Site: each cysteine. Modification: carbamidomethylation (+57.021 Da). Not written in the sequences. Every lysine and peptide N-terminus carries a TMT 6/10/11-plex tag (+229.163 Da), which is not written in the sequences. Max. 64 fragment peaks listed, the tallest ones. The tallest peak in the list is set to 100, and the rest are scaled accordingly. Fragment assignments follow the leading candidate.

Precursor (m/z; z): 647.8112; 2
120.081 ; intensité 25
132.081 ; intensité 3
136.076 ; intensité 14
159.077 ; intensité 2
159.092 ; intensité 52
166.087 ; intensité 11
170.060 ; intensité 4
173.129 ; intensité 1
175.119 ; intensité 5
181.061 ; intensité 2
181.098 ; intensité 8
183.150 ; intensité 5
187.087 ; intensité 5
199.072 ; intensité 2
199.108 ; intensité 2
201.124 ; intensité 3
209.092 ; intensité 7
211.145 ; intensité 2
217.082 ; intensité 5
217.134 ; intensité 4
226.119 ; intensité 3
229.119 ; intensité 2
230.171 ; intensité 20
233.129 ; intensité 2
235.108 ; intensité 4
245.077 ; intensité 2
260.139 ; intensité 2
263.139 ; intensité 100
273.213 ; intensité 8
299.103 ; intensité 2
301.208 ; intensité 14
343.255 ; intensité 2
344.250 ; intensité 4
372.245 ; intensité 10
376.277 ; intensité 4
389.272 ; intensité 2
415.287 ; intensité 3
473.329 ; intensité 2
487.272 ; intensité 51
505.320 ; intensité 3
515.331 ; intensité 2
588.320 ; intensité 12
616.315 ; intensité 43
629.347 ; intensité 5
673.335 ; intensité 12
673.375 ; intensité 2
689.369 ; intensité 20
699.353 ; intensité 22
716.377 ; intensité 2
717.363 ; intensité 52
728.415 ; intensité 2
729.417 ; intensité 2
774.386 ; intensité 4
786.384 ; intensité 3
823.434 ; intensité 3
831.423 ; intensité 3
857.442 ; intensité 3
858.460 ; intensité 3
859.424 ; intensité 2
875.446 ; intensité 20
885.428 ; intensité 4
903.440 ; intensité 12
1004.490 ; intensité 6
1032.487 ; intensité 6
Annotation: 120.08 is imm. F | 159.09 is imm. W | 166.09 is y1 | 217.08 is internal DE-CO | 230.17 is whole tag | 245.08 is internal DE | 263.14 is y2 | 273.21 is a1 | 301.21 is b1 | 344.25 is a2 | 372.25 is b2 | 487.27 is b3 | 588.32 is a4 | 616.32 is b4 | 689.37 is a5 | 699.35 is b5-H2O | 717.36 is b5 | 875.45 is a6 | 885.43 is b6-H2O | 903.44 is b6 | 1004.49 is a7 | 1032.49 is b7
Best hit: AADETWEPF (confidence 99%)
Calculated mass: 1293.6080 Da
Bonds covered: 8 of 8
Species: Bos taurus
Observed mass: 1293.608 Da
Order not fixed by the main ion series: none

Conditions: Species: Drosophila melanogaster. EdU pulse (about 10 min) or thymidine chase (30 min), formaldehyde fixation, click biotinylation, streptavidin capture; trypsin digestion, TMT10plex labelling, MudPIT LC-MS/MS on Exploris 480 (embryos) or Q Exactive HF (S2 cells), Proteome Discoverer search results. Digestion of the proteins employed trypsin. The technique used to fragment the peptides was HCD.